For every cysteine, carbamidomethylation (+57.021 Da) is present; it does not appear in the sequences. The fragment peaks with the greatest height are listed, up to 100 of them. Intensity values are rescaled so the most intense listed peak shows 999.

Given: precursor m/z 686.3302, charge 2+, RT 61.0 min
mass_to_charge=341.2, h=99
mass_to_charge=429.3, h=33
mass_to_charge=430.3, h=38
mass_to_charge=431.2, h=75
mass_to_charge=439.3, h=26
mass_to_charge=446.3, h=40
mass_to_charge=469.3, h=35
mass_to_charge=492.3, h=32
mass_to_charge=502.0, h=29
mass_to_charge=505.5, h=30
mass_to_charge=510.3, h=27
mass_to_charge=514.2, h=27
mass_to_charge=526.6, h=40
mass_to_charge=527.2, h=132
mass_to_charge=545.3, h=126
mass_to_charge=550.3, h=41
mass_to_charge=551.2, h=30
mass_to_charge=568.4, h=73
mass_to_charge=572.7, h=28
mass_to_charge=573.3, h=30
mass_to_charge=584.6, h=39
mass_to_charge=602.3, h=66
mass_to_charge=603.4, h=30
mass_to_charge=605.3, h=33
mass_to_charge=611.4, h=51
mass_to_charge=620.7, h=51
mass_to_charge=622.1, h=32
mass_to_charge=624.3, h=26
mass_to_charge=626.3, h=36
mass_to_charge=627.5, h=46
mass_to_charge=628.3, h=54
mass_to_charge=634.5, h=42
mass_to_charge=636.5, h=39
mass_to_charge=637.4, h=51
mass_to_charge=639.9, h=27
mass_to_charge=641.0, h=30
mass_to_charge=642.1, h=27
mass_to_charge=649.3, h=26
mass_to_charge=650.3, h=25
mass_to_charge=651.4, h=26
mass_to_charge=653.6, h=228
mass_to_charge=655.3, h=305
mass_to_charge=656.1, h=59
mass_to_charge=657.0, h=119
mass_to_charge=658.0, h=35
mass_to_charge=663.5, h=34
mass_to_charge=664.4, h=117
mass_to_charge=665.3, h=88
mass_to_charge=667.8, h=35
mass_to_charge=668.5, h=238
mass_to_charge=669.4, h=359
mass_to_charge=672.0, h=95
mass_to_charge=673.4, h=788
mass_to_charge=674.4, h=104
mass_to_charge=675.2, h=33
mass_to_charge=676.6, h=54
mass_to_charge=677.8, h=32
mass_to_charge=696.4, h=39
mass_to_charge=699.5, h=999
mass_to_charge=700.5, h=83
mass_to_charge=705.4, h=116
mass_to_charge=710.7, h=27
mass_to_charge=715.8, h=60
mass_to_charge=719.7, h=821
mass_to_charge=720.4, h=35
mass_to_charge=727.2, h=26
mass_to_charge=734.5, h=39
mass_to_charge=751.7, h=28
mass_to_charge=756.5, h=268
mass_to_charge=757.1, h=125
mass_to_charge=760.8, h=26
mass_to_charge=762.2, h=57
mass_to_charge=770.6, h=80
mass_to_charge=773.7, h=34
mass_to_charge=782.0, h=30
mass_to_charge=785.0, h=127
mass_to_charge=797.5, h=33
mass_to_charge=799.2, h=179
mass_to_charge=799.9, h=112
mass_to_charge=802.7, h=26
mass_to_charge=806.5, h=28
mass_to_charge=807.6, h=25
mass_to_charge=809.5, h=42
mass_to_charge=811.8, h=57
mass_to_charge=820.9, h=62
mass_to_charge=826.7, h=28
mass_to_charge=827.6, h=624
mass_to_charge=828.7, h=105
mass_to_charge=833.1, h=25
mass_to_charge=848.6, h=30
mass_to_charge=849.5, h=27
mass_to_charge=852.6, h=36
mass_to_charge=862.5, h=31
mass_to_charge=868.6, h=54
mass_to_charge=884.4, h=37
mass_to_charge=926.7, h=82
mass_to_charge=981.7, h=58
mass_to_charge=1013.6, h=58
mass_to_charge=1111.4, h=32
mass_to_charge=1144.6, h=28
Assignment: GDWSVGAPGGVQEI
Conf.: 99%
Also possible: none found
Mods: none
Mass error: -0.6 ppm
Share of listed intensity explained: 40%
Backbone bonds with an ion: 6 of 13
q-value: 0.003
Neutral mass: 1370.646 Da
Specificity: one end was not made by the enzyme
Marked peaks:
- 699.5: y7
- 770.6: y8
- 827.6: y9
- 926.7: y10
- 1013.6: y11
- 446.3: b4
- 673.4: b7
- 884.4: b10
- 341.2: b3-H2O
- 527.2: b5-H2O
- 655.3: b7-H2O
- 545.3: b5 or y5
- 656.1: b7-H2O isotope
- 674.4: b7 isotope
- 700.5: y7 isotope
- 828.7: y9 isotope

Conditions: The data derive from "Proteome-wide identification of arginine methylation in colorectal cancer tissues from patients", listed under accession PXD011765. Taxon: Homo sapiens. Conditions of this sample: material: colon tumour tissue, pooled from 10 patients; clinical group: colorectal cancer stage II and III. Protein cleavage by trypsin. Instrument used: LTQ Orbitrap Velos. Fragmentation used: CID. MS2 resolution: low (0.5 m/z tolerance).